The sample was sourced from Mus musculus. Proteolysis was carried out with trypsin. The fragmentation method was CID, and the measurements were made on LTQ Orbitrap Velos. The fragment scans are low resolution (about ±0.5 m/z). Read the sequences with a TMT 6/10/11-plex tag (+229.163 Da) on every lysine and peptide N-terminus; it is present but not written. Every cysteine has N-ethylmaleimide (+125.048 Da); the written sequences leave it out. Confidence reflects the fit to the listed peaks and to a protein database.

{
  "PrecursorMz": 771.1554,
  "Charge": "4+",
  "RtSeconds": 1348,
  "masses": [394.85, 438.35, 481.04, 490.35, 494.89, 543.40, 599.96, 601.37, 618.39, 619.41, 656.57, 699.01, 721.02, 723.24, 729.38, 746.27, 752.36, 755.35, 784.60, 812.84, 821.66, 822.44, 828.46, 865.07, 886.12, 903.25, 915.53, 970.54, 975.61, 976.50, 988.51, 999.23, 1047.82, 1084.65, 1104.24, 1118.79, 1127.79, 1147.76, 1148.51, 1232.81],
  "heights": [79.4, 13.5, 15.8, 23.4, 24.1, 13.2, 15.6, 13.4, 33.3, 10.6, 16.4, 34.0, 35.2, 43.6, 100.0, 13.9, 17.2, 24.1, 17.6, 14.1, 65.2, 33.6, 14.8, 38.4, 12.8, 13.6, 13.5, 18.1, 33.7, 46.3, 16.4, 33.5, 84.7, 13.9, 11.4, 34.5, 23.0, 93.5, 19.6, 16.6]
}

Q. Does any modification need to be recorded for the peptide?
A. No reportable modification.

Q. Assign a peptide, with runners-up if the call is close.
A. {"TGREDSLPPEEAREPSGESPIQNK": "secure, 99%"}

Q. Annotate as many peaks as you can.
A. 394.85 [b5++], 438.35 [b6++], 490.35 [y2+], 494.89 [b7++], 543.40 [b8++], 599.96 [b14+++], 601.37 [y3-NH3+], 618.39 [y3+], 619.41 [y3+ 13C], 656.57 [b10++], 699.01 [y17+++], 721.02 [b11++], 723.24 [b18+++], 752.36 [b19+++], 784.60 [b20+++], 821.66 [y13++], 828.46 [y5+], 865.07 [b22+++], 886.12 [y14++], 915.53 [y6+], 970.54 [b7-H2O+], 988.51 [b7+], 999.23 [y16++], 1047.82 [y17++], 1104.24 [y18++], 1127.79 [b19++], 1147.76 [y19++], 1232.81 [b21++]

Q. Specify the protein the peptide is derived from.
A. Erlin-1 (Erlin1, Q91X78), residues 321 to 344.

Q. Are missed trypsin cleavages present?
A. 2; cleavage was missed after R3 and R13.

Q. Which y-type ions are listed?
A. y2, y3, y5, y6, y13, y14, y16, y17, y18 and y19.

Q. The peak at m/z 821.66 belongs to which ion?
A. The peak at m/z 821.66 is assigned to y13++, which represents the last 13 residues (AREPSGESPIQNK), charge 2+.